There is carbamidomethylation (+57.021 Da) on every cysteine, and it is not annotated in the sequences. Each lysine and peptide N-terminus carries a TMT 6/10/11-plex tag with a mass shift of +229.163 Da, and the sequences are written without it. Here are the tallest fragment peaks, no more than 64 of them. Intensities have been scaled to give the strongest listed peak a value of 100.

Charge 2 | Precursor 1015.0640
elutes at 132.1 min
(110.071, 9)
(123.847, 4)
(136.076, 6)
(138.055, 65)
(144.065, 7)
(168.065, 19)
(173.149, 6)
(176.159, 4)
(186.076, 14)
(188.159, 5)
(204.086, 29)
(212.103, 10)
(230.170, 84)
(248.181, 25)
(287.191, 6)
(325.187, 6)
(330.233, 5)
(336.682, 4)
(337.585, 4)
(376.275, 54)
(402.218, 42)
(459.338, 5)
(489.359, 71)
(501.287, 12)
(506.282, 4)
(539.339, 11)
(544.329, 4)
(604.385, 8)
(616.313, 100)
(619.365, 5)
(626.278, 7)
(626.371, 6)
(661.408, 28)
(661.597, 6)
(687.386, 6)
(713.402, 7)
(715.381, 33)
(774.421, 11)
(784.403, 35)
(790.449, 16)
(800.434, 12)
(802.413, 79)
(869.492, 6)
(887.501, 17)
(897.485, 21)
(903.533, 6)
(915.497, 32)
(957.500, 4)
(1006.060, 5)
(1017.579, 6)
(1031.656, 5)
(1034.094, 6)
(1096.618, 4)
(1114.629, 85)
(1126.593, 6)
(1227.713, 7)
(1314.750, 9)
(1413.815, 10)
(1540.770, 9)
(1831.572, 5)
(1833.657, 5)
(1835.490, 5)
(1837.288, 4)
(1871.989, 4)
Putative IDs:
#1 GDVDVSIPNIEGDLK [99%]
PTMs: only the fixed ones
Calculated mass: 2028.1145 Da
Backbone bonds with an ion: 14 of 14
From protein: AHNAK nucleoprotein (Ahnak, E9Q616)
Position in protein: 2963-2977
Precursor neutral mass: 2028.113 Da
Annotated peaks:
212.103 → PN internal
230.170 → cleaved tag
287.191 → b1+
325.187 → IPN internal
376.275 → y1+
402.218 → b2+
489.359 → y2+
501.287 → b3+
604.385 → y3+
616.313 → b4+
626.278 → PNIEGD internal
661.408 → y4+
687.386 → a5+
715.381 → b5+
774.421 → a6+
784.403 → b6-H2O+
790.449 → y5+
802.413 → b6+
887.501 → a7+
897.485 → b7-H2O+
903.533 → y6+
915.497 → b7+
1006.060 → precursor-H2O++
1017.579 → y7+
1096.618 → y8-H2O+
1114.629 → y8+
1126.593 → b9+
1227.713 → y9+
1314.750 → y10+
1413.815 → y11+
1540.770 → b13+

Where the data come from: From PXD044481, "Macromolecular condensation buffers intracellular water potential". The analysed material came from Mus musculus. Recorded for this sample: material: primary lung fibroblasts; tmt channels: control, hypoosmotic, hyperosmotic, low temperature, high temperature (duplicates) mixed in one run. Cleaved with trypsin. Mass spectrometer Q Exactive, fragmentation HCD.